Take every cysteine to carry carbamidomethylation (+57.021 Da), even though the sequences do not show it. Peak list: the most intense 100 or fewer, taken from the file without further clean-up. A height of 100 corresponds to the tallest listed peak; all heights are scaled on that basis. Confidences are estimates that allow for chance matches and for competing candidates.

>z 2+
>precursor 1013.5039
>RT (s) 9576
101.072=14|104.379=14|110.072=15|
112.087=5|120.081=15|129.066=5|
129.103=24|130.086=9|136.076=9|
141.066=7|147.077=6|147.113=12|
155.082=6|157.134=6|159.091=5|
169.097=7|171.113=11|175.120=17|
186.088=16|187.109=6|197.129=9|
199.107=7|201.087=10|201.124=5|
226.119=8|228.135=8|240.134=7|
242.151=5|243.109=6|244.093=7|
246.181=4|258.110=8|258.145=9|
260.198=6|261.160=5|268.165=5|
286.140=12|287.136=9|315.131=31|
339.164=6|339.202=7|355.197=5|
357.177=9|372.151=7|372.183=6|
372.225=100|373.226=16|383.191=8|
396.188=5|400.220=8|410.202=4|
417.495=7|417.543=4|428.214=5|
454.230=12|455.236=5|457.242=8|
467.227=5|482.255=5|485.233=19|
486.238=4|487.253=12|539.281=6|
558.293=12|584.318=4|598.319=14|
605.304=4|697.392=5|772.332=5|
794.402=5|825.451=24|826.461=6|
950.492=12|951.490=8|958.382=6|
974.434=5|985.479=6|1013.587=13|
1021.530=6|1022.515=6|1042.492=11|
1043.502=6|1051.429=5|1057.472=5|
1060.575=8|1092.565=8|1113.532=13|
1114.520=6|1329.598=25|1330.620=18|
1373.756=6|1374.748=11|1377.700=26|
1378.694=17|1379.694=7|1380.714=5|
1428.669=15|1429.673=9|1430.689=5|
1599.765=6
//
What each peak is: 147.113 y1 +K, 372.225 y4 +PGA, 487.253 y5 +D, 558.293 y6 +A, 825.451 y9 +PAV, 985.479 y10 +C, 1042.492 y11 +G, 1113.532 y12 +A, 1329.598 y14 +SE, 1428.669 y15 +V, 186.088 b3 +GGA, 315.131 b4 +E, 428.214 b5 +I, 485.233 b6 +G, 598.319 b7 +L, 697.392 b8 +V, 129.103 y1-H2O, 130.086 y1-NH3, 201.124 y2-NH3, 258.145 y3-NH3, 355.197 y4-NH3, 410.202 b5-H2O, 467.227 b6-H2O, 287.136 a4, 400.220 a5, 457.242 a6, 226.119 int PGA, 242.151 int AVA, 258.110 int GAE, 268.165 int PAV, 286.140 int VAD, 339.202 int PAVA, 357.177 int AVAD, 383.191 int VADP, 454.230 int PAVAD, 373.226 y4 iso1, 455.236 int PAVAD iso1, 486.238 b6 iso1, 826.461 y9 iso1, 1043.502 y11 iso1, 1429.673 y15 iso1
Candidate peptides:
* GGAEIGLVSEAGCPAVADPGAK (confidence 0.99)
PTMs: only the fixed ones
Monoisotopic mass: 2024.9837 Da
Precursor error: +4.7 ppm
Intensity explained: 53%
Bond coverage: 14 of 21
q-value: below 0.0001

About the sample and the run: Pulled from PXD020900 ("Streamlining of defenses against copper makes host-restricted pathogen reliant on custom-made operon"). Species: Bordetella bronchiseptica. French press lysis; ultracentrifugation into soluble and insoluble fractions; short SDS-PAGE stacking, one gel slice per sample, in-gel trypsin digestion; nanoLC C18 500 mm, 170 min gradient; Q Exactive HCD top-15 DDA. Sample details: material: cells; medium: Stainer-Scholte medium. Proteolysis: trypsin. Spectrometer: Q Exactive.